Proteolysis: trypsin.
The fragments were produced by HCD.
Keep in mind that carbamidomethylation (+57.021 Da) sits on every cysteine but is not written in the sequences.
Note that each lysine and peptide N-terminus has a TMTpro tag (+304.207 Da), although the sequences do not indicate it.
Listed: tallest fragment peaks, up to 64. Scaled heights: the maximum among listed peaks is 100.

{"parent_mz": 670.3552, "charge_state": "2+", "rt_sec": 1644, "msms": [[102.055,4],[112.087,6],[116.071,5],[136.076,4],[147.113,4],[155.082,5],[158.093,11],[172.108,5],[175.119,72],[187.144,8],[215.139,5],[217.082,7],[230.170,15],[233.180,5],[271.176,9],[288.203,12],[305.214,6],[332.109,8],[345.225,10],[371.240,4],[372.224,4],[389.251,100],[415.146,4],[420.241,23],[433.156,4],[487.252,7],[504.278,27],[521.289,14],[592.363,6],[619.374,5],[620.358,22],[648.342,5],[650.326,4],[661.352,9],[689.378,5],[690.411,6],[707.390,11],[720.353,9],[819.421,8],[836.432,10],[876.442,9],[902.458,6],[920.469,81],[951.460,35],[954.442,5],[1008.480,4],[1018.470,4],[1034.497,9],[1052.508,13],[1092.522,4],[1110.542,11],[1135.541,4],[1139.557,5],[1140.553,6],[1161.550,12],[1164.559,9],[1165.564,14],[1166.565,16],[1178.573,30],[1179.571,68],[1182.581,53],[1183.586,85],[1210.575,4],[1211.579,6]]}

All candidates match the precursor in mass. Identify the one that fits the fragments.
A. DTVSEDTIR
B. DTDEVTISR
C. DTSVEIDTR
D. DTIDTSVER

Best fit: A

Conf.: 0.99
Annotated peaks: immonium E (102.055), immonium R-NH3 (112.087), y1-NH3 (158.093), y1 (175.119), int(TI-CO) (187.144), int(TI) (215.139), int(SE) (217.082), y2-NH3 (271.176), y2 (288.203), tag ion (305.214), int(SED) (332.109), y3-H2O (371.240), y3-NH3 (372.224), y3 (389.251), b1 (420.241), int(SEDT) (433.156), y4-NH3 (487.252), y4 (504.278), b2 (521.289), a3 (592.363), b3 (620.358), precursor-H2O++ (661.352), b4-H2O (689.378), b4 (707.390), y6 (720.353), y7 (819.421), b5 (836.432), y8-H2O (902.458), y8 (920.469), b6 (951.460), b7-H2O (1034.497), b7 (1052.508)